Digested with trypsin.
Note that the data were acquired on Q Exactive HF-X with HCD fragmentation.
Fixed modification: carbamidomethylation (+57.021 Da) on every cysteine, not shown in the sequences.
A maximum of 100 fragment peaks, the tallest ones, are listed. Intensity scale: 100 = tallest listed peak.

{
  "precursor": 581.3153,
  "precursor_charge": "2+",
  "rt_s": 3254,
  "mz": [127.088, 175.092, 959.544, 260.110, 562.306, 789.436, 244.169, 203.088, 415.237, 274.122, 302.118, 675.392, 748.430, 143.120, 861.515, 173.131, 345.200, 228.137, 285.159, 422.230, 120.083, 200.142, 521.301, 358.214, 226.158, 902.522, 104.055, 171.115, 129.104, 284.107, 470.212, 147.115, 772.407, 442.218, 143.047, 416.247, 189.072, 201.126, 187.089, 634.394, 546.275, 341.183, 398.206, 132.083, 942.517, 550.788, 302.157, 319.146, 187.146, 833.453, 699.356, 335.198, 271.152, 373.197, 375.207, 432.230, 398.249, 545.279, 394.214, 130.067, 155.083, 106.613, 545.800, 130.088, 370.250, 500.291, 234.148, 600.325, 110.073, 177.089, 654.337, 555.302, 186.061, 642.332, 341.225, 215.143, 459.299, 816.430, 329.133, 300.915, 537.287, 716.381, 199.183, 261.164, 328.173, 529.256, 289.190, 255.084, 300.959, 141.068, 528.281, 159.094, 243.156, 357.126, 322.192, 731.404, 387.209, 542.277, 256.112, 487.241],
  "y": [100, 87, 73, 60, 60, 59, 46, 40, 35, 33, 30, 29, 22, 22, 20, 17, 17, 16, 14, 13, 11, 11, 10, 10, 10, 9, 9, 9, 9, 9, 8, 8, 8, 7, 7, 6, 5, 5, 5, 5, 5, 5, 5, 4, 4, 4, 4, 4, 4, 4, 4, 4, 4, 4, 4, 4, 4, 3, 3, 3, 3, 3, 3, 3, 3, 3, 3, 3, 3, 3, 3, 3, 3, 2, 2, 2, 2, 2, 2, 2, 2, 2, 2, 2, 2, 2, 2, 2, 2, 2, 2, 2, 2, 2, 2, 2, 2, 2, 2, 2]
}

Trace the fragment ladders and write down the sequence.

The neutral mass is 1160.616 Da for the 2+ precursor at m/z 581.3153.

y fragments, read from the C-terminus, starting with one water and one proton (19.018):
y1 147.115: +128.097 = K
y2 244.169: +97.054 = P
y3 358.214: +114.045 = N
y4 415.237: +57.023 = G
y5 562.306: +147.069 = F
y6 675.392: +113.086 = L/I
y7 789.436: +114.044 = N
y8 902.522: +113.086 = L/I
y9 959.544: +57.022 = G
The whole peptide (MH+) lies 202.08 above the last y ion, matching a gap that could be A + M, or T + T

The b ions, taken from the N-terminus, build up from a proton (1.007):
b2 203.088: +202.081 = a gap that could be A + M, or T + T
b3 260.110: +57.022 = G
b4 373.197: +113.087 = L/I
b5 487.241: +114.044 = N
b6 600.325: +113.084 = L/I

Putting the steps together: [202.081]GLNLFGNPK. This is not a full sequence. Any L could be I.

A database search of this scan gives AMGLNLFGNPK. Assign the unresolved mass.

AM accounts for the 202.081 gap (calc. 202.078).
Its calculated mass is 1160.601 Da, and the precursor gives 1160.616.

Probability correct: 99%
Peaks accounted for:
| m/z | ion |
|---|---|
| 104.055 | imm M |
| 120.083 | imm F |
| 129.104 | y1-H2O |
| 130.088 | y1-NH3 |
| 143.120 | internal GL-CO |
| 147.115 | y1 |
| 171.115 | internal GL |
| 175.092 | a2 |
| 189.072 | internal MG |
| 200.142 | internal LN-CO |
| 203.088 | b2 |
| 226.158 | y2-H2O |
| 228.137 | internal LN |
| 244.169 | y2 |
| 260.110 | b3 |
| 261.164 | internal LF |
| 285.159 | internal GLN |
| 302.157 | internal MGL |
| 319.146 | internal FGN |
| 341.183 | y3-NH3 |
| 341.225 | internal LNL |
| 345.200 | a4 |
| 358.214 | y3 |
| 373.197 | b4 |
| 375.207 | internal NLF |
| 398.206 | y4-NH3 |
| 415.237 | y4 |
| 432.230 | internal NLFG |
| 470.212 | b5-NH3 |
| 487.241 | b5 |
| 537.287 | y10-NH3^2 |
| 545.279 | y5-NH3 |
| 545.800 | y10^2 |
| 562.306 | y5 |
| 600.325 | b6 |
| 675.392 | y6 |
| 772.407 | y7-NH3 |
| 789.436 | y7 |
| 902.522 | y8 |
| 942.517 | y9-NH3 |
| 959.544 | y9 |